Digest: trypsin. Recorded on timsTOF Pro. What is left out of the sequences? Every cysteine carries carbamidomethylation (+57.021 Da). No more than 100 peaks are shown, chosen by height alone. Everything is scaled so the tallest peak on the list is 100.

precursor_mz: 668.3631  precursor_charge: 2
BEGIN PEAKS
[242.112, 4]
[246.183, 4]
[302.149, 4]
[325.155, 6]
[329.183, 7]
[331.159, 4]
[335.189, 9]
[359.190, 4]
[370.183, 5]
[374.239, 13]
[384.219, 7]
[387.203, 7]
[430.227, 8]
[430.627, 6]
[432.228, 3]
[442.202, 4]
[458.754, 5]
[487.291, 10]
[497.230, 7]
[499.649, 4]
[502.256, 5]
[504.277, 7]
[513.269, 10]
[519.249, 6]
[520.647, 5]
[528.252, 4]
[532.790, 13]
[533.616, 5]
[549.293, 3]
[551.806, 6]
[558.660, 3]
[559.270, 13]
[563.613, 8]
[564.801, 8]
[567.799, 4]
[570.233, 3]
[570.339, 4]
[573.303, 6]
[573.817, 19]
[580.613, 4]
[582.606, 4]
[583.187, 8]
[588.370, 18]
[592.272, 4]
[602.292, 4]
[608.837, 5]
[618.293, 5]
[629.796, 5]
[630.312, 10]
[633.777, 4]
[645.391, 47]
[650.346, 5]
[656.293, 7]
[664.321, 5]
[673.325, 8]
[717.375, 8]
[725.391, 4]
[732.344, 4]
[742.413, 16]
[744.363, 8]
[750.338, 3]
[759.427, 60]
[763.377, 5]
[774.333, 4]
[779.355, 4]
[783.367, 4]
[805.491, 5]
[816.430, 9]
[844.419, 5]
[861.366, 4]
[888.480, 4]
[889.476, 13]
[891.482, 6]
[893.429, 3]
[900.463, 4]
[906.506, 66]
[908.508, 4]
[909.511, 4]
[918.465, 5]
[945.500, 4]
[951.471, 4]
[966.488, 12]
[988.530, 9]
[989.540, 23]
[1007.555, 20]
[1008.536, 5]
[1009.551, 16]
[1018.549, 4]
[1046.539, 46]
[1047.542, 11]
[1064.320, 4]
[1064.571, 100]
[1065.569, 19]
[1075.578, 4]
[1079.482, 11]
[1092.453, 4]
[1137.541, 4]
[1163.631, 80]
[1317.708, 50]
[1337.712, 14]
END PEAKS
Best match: TAVGTFNGTLAGVK (99%)
PTMs: none
Molecular formula: C59H98N16O19
Theoretical neutral mass: 1334.7194 Da
Precursor error: -5.8 ppm
Intensity explained: 50%
Backbone bonds with an ion: 9 of 13
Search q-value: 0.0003
Observed mass: 1334.712 Da
Peak assignments:
y(2)	246.18
b(4)	329.18
y(4)	374.24
b(5)	430.23
y(10) 2+	504.28
y(11) 2+	532.79
y(12)-NH3 2+	573.82
y(6)	588.37
y(13)-H2O 2+	608.84
y(7)	645.39
b(7)-H2O	673.33
y(8)-NH3	742.41
y(8)	759.43
y(9)-H2O	888.48
y(9)-NH3	889.48
y(9)	906.51
y(10)-H2O	989.54
y(10)	1007.56
y(11)	1064.57
y(11) M+1	1065.57
y(12)	1163.63